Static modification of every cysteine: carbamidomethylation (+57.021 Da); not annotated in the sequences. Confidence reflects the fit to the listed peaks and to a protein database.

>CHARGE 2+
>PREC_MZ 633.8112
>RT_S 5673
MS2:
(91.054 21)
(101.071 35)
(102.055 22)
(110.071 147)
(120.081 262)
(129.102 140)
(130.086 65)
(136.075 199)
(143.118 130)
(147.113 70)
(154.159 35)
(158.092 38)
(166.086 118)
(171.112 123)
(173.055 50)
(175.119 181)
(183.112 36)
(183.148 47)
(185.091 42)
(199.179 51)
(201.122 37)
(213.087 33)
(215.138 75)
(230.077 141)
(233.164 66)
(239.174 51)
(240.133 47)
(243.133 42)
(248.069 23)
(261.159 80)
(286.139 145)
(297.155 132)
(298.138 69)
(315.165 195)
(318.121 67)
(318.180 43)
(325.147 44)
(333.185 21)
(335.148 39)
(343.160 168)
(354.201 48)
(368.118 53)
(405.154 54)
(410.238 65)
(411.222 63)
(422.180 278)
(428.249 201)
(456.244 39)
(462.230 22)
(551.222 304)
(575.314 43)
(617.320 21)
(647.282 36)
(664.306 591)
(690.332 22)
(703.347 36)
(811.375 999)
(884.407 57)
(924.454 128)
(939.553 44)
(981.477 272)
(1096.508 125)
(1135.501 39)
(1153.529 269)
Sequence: LGDGLFLESCR
Estimated probability: 99%
Elemental formula: C54H87N15O18S
Calculated mass: 1265.6074 Da
Bonds covered: 10 of 10
Precursor neutral mass: 1265.608 Da
Peak labels:
175.119	y1+
335.148	y2+
422.180	y3+
551.222	y4+
664.306	y5+
811.375	y6+
924.454	y7+
981.477	y8+
1096.508	y9+
1153.529	y10+
171.112	b2+
286.139	b3+
343.160	b4+
456.244	b5+
158.092	y1-NH3+
318.121	y2-NH3+
405.154	y3-NH3+
647.282	y5-NH3+
325.147	b4-H2O+
143.118	a2+
315.165	a4+
428.249	a5+
173.055	internal-GD
215.138	internal-LE-CO
230.077	internal-GDG
233.164	internal-LF-CO
243.133	internal-LE
248.069	internal-SC
261.159	internal-LF
318.180	internal-GLF
102.055	Imm-E
120.081	Imm-F

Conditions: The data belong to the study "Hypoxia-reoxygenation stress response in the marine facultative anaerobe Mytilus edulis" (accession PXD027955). In terms of species, the sample is from Mytilus edulis. Recorded for this sample: material: digestive gland mitochondria; extract: phosphoprotein enrichment; treatment: hypoxia-reoxygenation (10 min anoxia, 15 min reoxygenation). Protease: trypsin. Data acquired on Q Exactive.